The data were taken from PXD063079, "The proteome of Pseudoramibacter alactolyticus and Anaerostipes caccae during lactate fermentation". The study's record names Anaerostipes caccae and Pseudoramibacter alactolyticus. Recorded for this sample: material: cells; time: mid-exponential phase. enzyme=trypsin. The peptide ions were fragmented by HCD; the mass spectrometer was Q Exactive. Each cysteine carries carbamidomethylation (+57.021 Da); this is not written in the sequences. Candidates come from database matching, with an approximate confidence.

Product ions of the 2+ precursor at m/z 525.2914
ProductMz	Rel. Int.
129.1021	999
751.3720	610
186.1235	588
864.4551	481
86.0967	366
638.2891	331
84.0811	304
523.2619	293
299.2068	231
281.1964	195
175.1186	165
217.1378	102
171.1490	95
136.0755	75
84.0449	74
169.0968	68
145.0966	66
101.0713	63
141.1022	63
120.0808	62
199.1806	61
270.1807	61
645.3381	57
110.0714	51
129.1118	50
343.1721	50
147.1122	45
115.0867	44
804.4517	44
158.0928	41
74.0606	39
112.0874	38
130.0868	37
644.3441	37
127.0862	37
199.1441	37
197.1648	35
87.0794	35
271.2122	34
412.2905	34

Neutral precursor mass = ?
(m/z − 1.00728) × 2 = 1048.568 Da.

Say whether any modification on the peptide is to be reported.
No, none to report.

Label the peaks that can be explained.
- y1 +R, 175.1186
- y4 +YNA, 523.2619
- y5 +D, 638.2891
- y6 +I, 751.3720
- y7 +I, 864.4551
- b2 +GK, 186.1235
- b3 +I, 299.2068
- b4 +I, 412.2905
- y1-NH3, 158.0928
- y3-NH3, 343.1721
- b2-NH3, 169.0968
- b3-H2O, 281.1964
- a3, 271.2122
- imm(K-NH3), 84.0811
- imm(L/I), 86.0967
- imm(R-NH3), 112.0874
- imm(R), 129.1118
- imm(Y), 136.0755

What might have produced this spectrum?
GKIIDYNAR - 0.99

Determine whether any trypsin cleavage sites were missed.
After K2; 1 in total.

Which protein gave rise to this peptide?
4-hydroxy-3-methylbut-2-enyl diphosphate reductase (ispH, E6MGB2, Pseudoramibacter alactolyticus), residues 449 to 457.

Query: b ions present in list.
b2, b3 and b4.